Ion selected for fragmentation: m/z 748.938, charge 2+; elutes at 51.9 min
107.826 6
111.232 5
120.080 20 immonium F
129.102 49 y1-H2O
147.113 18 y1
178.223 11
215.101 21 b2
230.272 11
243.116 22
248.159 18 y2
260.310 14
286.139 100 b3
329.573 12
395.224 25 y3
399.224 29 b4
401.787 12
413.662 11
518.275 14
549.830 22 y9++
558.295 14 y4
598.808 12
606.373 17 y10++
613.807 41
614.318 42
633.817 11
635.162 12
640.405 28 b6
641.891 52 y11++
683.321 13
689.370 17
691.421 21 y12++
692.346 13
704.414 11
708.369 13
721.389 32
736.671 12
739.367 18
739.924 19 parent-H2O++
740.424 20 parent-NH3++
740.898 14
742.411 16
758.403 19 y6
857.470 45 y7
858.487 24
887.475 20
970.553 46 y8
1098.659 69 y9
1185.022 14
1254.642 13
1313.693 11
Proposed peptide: DVAIKLVSLYFTK - 99%
Elemental formula: C72H117N15O19; Share of listed intensity explained: 58%; Cleavages seen: 11 of 12; Residues the ladder does not order: S8-L9

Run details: Sample conditions: run type: standard. Frag. method: HCD. No biological sample was used; the peptides were synthesised.